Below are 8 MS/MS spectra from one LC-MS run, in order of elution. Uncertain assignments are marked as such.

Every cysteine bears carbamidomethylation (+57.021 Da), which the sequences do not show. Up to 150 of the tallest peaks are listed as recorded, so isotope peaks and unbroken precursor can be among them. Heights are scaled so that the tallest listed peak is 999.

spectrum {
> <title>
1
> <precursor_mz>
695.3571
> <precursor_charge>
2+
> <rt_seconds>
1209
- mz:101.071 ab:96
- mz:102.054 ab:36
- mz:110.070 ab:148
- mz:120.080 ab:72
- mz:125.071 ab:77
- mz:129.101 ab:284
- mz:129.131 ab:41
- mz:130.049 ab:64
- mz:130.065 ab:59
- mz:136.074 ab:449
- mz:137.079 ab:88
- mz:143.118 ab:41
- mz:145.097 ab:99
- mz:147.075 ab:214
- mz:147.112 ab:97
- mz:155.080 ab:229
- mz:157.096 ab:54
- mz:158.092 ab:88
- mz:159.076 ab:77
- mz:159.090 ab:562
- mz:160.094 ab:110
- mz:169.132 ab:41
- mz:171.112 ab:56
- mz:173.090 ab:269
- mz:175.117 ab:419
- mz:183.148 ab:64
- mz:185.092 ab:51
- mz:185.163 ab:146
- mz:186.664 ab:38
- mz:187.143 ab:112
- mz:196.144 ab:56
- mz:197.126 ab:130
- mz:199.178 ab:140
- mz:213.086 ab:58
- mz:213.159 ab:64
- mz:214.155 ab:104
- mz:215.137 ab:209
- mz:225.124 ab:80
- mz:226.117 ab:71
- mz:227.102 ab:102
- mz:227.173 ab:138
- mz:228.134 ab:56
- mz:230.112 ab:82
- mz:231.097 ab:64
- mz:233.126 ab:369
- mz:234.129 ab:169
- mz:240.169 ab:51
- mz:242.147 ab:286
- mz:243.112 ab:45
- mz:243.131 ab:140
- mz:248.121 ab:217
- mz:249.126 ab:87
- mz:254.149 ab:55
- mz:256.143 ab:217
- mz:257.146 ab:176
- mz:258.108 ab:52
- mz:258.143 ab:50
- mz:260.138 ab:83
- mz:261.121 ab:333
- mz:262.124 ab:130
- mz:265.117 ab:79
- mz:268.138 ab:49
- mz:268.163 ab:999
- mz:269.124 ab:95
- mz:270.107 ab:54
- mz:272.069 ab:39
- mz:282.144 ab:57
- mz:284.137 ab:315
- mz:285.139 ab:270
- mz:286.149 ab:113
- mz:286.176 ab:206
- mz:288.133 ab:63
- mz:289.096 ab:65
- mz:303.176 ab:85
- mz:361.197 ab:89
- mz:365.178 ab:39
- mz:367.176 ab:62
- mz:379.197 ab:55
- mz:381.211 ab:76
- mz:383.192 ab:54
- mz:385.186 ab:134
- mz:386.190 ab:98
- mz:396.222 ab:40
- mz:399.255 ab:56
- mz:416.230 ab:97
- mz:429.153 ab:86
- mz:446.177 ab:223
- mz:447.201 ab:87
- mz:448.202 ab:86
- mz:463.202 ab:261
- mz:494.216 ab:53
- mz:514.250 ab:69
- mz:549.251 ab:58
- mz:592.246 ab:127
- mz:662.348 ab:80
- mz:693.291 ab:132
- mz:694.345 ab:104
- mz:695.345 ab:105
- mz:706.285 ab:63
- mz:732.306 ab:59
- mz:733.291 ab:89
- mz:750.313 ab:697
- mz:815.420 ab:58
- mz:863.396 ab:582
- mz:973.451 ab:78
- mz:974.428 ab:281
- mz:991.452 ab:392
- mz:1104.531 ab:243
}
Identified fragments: 268.163 b3-H2O; 750.313 y6; 863.396 y7; 175.117 y1; 991.452 y8; 242.147 int. LQ; 974.428 y8-NH3; 173.090 b2; 463.202 y3; 1104.531 y9; 155.080 b2-H2O; 446.177 y3-NH3; 215.137 int. TL; 286.176 b3; 199.178 int. LL-CO; 227.173 int. LL; 693.291 y5; 197.126 int. TL-H2O; 592.246 y4; 286.149 y2-NH3; 187.143 int. TL-CO; 214.155 int. LQ-CO; 145.097 a2; 101.071 Imm-Q; 733.291 y6-NH3; 158.092 y1-NH3; 303.176 y2; 973.451 y8-H2O; 159.076 int. GT; 231.097 int. TE; 732.306 y6-H2O; 213.086 int. TE-H2O; 399.255 b4; 171.112 int. LG; 143.118 int. LG-CO; 102.054 Imm-E
Putative IDs:
#1 ATLLQLGTECQR	high

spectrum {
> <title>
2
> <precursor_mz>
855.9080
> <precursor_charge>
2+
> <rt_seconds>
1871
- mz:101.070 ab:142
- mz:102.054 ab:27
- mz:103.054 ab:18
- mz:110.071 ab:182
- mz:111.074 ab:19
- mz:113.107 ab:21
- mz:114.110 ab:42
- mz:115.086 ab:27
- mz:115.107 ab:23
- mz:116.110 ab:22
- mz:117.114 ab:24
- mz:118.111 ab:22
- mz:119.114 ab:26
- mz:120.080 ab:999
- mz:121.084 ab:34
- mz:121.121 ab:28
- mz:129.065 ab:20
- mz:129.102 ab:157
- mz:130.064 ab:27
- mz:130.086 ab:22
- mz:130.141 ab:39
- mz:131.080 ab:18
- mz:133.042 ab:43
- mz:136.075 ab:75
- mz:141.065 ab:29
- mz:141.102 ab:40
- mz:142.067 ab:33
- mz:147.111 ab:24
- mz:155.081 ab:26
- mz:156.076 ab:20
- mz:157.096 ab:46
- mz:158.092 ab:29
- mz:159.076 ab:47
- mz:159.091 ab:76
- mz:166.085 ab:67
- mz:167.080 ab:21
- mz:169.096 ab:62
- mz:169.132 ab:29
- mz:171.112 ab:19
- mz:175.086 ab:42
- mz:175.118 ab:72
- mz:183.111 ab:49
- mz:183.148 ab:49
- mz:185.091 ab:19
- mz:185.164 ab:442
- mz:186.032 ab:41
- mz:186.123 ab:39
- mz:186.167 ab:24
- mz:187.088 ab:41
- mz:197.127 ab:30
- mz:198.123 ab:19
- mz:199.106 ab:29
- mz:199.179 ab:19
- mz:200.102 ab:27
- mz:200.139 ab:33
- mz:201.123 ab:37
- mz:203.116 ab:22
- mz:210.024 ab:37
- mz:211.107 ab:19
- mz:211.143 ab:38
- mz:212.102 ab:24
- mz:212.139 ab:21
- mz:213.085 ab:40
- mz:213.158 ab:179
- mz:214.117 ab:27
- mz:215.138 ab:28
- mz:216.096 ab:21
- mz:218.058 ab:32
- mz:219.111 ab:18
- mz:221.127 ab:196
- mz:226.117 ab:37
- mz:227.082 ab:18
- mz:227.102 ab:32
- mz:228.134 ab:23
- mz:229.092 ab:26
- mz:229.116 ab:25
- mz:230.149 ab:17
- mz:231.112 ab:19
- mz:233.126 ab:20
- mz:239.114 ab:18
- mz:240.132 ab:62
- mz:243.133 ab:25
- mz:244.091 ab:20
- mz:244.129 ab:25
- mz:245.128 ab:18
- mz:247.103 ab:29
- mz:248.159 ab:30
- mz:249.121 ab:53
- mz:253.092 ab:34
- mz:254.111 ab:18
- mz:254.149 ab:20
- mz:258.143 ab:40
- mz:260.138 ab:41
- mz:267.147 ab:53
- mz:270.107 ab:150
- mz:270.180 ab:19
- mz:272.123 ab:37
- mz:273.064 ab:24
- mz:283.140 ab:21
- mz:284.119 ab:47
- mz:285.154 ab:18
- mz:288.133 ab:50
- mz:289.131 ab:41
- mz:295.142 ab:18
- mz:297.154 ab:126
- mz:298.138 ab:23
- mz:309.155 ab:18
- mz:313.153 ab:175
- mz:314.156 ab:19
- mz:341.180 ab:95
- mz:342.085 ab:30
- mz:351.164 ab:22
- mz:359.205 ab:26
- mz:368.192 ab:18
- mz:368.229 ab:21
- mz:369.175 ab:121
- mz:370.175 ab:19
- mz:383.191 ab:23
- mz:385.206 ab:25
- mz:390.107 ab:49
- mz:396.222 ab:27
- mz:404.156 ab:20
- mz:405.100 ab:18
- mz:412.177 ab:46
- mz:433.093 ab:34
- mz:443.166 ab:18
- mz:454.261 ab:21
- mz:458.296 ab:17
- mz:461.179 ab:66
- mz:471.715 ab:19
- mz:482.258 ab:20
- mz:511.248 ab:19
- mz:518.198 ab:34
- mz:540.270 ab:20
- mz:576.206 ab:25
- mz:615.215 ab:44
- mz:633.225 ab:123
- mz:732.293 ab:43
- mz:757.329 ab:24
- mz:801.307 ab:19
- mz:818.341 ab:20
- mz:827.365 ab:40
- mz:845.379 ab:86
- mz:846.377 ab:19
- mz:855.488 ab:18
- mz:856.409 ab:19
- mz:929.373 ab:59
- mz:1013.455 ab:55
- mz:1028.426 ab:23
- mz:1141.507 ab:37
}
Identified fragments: 120.080 Imm-F; 185.164 a2; 213.158 b2; 313.153 y2; 101.070 Imm-Q; 297.154 int. PAQ; 341.180 int. KDP; 845.379 b8; 166.085 y1; 461.179 int. DGCK; 240.132 int. VGT-H2O; 390.107 int. GDGC; 412.177 int. DPAQ; 133.042 Imm-C(cam); 827.365 b8-H2O; 258.143 int. VGT; 272.123 int. VGD; 121.084 Imm-F isotope; 396.222 int. PAQV; 385.206 b4; 186.167 a2 isotope; 404.156 int. CKD; 314.156 y2 isotope; 471.715 b9²⁺; 846.377 b8 isotope; 270.180 b3; 285.154 int. QVG; 295.142 y2-H2O
Putative IDs:
#1 LVGDGCKDPAQVGTFF	medium

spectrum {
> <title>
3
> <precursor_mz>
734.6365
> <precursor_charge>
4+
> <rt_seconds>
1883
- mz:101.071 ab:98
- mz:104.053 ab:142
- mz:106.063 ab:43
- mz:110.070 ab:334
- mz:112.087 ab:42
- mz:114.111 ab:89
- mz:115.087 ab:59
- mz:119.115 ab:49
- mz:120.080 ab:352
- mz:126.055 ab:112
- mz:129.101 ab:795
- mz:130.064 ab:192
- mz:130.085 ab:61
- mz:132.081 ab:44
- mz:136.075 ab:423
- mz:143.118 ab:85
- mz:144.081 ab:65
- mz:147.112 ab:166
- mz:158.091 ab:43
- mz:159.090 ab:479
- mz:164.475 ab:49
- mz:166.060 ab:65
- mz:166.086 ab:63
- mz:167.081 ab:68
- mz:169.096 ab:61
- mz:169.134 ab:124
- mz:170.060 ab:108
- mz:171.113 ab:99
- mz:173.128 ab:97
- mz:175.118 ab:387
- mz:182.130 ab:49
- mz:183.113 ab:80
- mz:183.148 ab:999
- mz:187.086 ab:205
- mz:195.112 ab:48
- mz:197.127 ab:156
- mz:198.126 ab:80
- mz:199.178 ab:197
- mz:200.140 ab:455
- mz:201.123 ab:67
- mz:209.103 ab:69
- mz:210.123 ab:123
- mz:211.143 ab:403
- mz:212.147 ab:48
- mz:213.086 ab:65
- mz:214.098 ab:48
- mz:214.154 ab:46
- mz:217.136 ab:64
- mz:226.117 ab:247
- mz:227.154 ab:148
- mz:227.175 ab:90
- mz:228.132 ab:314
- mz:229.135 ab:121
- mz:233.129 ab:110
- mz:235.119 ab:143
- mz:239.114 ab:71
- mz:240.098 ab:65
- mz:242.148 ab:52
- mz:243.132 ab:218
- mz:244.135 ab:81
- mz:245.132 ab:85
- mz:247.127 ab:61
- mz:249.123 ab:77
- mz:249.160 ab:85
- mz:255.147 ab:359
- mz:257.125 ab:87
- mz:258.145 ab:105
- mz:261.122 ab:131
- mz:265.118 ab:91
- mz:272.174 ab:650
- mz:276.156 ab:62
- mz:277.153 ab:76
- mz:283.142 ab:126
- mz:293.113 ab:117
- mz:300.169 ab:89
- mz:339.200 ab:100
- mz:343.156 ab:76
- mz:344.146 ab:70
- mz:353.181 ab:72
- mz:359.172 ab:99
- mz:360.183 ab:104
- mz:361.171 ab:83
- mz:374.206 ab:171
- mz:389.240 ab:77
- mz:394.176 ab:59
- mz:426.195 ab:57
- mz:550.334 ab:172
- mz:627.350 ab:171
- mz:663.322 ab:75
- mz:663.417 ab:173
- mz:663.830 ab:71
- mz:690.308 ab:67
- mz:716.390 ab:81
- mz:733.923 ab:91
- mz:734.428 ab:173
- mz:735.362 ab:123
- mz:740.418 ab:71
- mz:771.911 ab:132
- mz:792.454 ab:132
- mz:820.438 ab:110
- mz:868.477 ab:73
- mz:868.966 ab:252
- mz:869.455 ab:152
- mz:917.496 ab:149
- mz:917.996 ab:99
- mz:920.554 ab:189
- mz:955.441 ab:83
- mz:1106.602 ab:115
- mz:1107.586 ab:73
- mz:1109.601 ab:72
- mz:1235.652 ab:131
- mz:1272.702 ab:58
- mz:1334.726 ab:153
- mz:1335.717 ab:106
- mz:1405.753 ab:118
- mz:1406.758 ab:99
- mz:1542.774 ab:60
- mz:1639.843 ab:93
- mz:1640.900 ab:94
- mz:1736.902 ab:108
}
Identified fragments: 272.174 a2; 159.090 Imm-W; 136.075 Imm-Y; 175.118 y1; 110.070 Imm-H; 868.966 y15²⁺; 920.554 y7; 663.417 y5; 550.334 y4; 374.206 int. PIY; 1334.726 y11; 917.496 y16²⁺; 771.911 y13²⁺; 792.454 y6; 1235.652 y10; 1405.753 y12; 1106.602 y9; 820.438 y14²⁺; 1736.902 y15; 1406.758 y12 isotope; 917.996 y16²⁺ isotope; 1639.843 y14; 300.169 b2; 158.091 y1-NH3; 112.087 Imm-R-NH3
Putative IDs:
#1 WLPIYEGDKPPPHAVEADKEIYVIR	high

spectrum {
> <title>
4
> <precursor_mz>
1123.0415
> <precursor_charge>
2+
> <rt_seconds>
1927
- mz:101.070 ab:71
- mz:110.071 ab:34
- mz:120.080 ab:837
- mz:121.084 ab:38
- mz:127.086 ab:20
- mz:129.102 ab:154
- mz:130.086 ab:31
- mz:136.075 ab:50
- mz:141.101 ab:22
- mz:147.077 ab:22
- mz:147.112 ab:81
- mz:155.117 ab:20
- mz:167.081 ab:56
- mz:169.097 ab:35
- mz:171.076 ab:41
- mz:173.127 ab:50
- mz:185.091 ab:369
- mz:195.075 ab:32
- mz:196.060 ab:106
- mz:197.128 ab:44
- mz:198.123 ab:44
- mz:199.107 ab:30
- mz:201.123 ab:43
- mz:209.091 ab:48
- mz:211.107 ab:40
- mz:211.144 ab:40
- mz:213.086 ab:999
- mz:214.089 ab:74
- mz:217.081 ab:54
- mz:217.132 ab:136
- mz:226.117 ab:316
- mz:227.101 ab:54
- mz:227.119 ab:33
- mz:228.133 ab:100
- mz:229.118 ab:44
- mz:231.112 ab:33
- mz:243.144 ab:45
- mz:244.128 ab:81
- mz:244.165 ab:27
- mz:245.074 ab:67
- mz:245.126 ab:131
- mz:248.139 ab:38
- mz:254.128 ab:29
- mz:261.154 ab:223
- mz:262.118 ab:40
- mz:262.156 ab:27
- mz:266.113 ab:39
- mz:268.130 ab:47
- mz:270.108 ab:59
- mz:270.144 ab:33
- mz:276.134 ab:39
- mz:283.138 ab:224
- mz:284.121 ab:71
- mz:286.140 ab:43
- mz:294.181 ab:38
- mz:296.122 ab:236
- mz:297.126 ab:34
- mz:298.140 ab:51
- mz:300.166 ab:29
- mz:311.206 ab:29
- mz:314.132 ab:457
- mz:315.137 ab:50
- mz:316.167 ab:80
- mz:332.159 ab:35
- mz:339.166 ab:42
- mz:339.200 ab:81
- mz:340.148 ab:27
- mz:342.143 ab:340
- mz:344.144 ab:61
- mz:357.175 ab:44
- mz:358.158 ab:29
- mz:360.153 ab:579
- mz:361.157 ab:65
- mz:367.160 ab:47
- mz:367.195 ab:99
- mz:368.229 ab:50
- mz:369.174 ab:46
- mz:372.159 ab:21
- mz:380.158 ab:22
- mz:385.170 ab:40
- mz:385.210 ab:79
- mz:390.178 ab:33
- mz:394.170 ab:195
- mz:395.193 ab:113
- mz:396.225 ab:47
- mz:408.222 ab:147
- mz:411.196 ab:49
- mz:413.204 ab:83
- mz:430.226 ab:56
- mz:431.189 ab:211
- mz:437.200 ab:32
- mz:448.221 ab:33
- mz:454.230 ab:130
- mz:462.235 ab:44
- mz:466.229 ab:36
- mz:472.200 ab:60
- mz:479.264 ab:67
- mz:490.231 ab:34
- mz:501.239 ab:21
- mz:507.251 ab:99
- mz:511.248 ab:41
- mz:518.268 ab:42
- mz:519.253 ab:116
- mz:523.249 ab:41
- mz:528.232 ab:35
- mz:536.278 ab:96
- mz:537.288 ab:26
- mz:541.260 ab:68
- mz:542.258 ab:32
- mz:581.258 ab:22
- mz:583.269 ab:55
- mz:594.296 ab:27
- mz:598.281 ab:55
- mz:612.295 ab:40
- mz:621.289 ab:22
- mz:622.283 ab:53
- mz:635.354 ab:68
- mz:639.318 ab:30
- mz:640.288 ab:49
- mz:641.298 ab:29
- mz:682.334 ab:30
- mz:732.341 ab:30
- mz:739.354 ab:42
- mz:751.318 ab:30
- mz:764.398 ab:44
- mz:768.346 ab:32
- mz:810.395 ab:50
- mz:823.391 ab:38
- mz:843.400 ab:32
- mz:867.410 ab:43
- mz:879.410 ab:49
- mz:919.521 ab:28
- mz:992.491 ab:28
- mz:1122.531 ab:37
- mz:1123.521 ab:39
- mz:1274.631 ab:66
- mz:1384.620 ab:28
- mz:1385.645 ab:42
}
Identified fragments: 213.086 b2; 120.080 Imm-F; 360.153 b3; 314.132 int. PDT; 185.091 a2; 342.143 b3-H2O; 226.117 int. PQ; 296.122 int. PDT-H2O; 283.138 int. QGP; 261.154 y2; 431.189 b4; 129.102 y1-H2O; 408.222 y3; 217.132 int. PF-CO; 245.126 int. PF; 454.230 int. PQID; 519.253 y4-NH3; 228.133 int. VQ; 536.278 y4; 413.204 int. PDTV; 147.112 y1; 244.128 y2-NH3; 339.200 int. PQI; 214.089 b2 isotope; 284.121 int. APD; 101.070 Imm-Q; 541.260 int. PDTVQ; 635.354 y5; 245.074 int. DE; 1274.631 y11; 361.157 b3 isotope; 344.144 int. DEV; 472.200 int. DEVQ; 583.269 int. PQIDE; 598.281 int. PDTVQG; 217.081 int. DT; 173.127 int. TV-CO; 315.137 int. PDT isotope; 411.196 int. QGPQ; 879.410 y7; 396.225 int. GPQI; 243.144 y2-H2O; 229.118 int. ID; 357.175 int. QID; 198.123 int. PQ-CO; 764.398 y6; 201.123 int. TV; 518.268 y4-H2O; 1385.645 y12-NH3; 262.118 int. FN; 385.170 int. APDT; 276.134 int. QF; 248.139 int. QF-CO; 121.084 Imm-F isotope; 169.097 int. AP; 332.159 a3; 297.126 int. PDT-H2O isotope; 390.178 int. QFN; 227.119 int. PQ isotope; 195.075 b2-H2O; 542.258 int. PDTVQ isotope; 130.086 y1-NH3; 682.334 int. PQIDEV; 358.158 int. IDE; 992.491 y8; 340.148 int. IDE-H2O; 262.156 y2 isotope; 141.101 int. AP-CO
Putative IDs:
#1 DPFAPDTVQGPQIDEVQFNK	high

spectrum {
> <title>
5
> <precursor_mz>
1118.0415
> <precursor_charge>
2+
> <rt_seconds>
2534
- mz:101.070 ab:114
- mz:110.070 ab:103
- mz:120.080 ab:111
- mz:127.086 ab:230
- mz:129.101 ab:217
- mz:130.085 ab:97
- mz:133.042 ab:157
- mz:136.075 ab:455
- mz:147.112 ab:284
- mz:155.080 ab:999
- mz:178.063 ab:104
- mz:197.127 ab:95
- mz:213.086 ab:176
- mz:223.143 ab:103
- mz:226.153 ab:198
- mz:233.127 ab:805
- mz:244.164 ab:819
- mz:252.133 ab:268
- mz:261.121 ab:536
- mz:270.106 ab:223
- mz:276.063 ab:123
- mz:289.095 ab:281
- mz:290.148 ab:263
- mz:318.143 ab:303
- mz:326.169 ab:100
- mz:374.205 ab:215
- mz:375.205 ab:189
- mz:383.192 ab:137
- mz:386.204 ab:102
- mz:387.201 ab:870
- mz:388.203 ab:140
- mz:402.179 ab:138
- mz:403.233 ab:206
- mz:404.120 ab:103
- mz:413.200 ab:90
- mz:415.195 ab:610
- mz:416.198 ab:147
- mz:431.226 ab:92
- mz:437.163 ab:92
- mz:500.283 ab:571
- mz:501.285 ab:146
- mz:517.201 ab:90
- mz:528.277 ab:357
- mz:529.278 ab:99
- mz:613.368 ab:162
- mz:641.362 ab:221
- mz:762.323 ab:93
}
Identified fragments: 155.080 b2; 387.201 a4; 244.164 y2; 415.195 b4; 500.283 a5; 136.075 Imm-Y; 528.277 b5; 318.143 int. GPY; 147.112 y1; 252.133 b3; 127.086 a2; 270.106 int. GPD; 641.362 b6; 129.101 y1-H2O; 374.205 int. PYL; 226.153 y2-H2O; 613.368 a6; 133.042 Imm-C(cam); 416.198 b4 isotope; 501.285 a5 isotope; 388.203 a4 isotope; 402.179 int. CQL; 383.192 int. LGPD; 101.070 Imm-Q; 404.120 int. DCQ; 326.169 int. PDL; 529.278 b5 isotope; 130.085 y1-NH3; 431.226 int. GPYL; 437.163 int. SYAD; 517.201 int. DCQL; 413.200 int. PDLS
Putative IDs:
#1 PGPYLLGPDLSYADCQLMPK	fairly high

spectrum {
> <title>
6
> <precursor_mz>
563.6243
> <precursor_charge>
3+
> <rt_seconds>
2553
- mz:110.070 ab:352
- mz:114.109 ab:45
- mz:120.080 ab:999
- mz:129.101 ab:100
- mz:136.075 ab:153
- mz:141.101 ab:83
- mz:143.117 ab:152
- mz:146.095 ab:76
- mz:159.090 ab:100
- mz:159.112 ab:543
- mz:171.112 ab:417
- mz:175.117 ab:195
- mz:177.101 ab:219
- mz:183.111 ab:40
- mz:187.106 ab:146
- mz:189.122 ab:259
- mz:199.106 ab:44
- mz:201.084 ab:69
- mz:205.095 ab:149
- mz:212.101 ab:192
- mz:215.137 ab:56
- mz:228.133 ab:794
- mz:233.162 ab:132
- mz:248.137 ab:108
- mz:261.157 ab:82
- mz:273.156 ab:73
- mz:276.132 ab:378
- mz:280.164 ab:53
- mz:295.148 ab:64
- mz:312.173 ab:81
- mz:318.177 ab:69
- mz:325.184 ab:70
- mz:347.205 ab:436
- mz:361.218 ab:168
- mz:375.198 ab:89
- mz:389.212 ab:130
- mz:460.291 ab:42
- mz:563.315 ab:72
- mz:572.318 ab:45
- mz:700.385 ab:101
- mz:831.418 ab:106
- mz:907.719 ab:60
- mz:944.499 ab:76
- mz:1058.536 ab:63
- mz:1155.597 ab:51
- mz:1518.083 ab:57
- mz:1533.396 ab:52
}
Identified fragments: 120.080 Imm-F; 159.112 a2; 110.070 Imm-H; 175.117 y1; 187.106 b2; 389.212 int. QFI; 831.418 y6; 700.385 y5; 312.173 y2; 944.499 y7; 325.184 int. PNL; 295.148 y2-NH3; 1058.536 y8; 1155.597 y9; 572.318 y4
Putative IDs:
#1 SVEAFPNLMQFIHR	high

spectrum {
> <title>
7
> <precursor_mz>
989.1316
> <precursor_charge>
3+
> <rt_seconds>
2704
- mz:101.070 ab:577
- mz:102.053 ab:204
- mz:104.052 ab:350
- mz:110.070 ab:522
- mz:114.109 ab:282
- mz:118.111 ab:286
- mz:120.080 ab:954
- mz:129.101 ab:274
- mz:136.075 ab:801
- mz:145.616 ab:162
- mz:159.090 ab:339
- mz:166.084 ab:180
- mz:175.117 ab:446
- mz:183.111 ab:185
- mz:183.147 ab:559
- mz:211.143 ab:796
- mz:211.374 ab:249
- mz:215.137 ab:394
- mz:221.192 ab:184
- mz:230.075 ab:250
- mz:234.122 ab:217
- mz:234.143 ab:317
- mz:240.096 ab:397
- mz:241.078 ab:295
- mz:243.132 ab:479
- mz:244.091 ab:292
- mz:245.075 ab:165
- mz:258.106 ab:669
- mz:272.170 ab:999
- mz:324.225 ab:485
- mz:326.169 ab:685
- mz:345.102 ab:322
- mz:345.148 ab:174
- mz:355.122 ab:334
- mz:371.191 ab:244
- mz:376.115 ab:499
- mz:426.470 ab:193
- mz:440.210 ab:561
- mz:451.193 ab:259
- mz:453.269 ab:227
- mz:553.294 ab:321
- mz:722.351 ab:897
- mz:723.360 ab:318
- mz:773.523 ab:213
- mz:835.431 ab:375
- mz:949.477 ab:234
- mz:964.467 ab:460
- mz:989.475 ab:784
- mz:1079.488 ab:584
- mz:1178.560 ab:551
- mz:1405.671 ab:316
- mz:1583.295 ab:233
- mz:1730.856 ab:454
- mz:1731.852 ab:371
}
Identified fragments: 272.170 y2; 120.080 Imm-F; 722.351 y6; 326.169 int. PLD; 1079.488 y9; 101.070 Imm-Q; 440.210 int. PLDN; 1178.560 y10; 110.070 Imm-H; 376.115 int. MED; 243.132 b2; 964.467 y8; 1730.856 y15; 175.117 y1; 215.137 a2; 835.431 y7; 1731.852 y15 isotope; 104.052 Imm-M; 553.294 int. PLDNL; 723.360 y6 isotope; 1405.671 y12; 451.193 int. PSHE; 371.191 b3; 102.053 Imm-E
Putative IDs:
#1 IEQENFMEDVPLDNLVDELPSHEPR	fairly high

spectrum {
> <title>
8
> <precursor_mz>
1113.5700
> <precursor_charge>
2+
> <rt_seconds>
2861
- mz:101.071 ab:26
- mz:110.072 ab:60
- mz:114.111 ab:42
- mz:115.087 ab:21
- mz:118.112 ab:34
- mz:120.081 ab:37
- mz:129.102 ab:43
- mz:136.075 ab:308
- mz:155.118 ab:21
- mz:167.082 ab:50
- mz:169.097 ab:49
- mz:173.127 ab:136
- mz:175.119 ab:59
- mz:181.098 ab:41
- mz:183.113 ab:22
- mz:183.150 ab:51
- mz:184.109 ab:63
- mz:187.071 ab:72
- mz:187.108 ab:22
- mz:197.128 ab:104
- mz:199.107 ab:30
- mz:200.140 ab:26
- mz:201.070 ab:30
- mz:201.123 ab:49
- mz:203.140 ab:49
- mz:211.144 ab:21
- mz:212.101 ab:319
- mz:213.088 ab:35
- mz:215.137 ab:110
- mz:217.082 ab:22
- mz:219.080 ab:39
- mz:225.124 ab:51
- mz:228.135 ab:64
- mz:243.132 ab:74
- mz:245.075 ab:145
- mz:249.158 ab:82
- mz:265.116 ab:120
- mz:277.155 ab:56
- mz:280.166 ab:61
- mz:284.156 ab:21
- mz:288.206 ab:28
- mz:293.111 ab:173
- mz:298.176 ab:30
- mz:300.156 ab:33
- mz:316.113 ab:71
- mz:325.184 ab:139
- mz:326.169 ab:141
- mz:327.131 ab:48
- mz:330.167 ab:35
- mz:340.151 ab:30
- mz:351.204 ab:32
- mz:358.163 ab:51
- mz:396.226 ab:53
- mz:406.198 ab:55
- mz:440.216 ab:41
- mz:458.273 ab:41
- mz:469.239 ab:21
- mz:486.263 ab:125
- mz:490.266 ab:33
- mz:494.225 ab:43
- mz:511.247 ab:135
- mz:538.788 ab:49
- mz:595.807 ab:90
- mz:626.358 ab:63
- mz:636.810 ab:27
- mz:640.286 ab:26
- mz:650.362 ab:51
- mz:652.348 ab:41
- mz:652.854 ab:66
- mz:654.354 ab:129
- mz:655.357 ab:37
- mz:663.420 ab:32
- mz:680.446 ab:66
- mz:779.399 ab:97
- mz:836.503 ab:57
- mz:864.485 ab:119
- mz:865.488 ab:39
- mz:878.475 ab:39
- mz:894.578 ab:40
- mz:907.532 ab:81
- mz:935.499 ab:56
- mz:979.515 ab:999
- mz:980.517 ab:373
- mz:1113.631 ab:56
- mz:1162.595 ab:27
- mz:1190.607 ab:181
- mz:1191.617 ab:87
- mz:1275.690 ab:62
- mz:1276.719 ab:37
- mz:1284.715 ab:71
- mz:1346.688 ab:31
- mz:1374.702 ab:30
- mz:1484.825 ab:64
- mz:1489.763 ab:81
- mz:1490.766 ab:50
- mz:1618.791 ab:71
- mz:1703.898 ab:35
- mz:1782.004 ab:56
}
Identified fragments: 979.515 b9; 980.517 b9 isotope; 136.075 Imm-Y; 1190.607 b11; 326.169 int. PLD; 325.184 int. PNL; 173.127 a2; 511.247 int. PNLAD; 654.354 b6; 486.263 b4; 864.485 b8; 595.807 b11²⁺; 1191.617 b11 isotope; 1489.763 b14; 316.113 int. ADE; 1618.791 b15; 626.358 a6; 406.198 int. ELY; 1490.766 b14 isotope; 538.788 b10²⁺; 201.123 b2; 203.140 y2; 652.348 b12²⁺; 458.273 a4; 865.488 b8 isotope; 655.357 b6 isotope; 330.167 b3; 300.156 int. LAD; 640.286 int. PNLADE; 183.113 b2-H2O; 469.239 b4-NH3
Putative IDs:
#1 TVERPAPLDPNLADELYELA	high

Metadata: Species listed for the study: Rattus norvegicus and Clonorchis sinensis. Sample conditions: time: adult stage. Cleavage enzyme: trypsin. The spectra were recorded on LTQ Orbitrap Elite.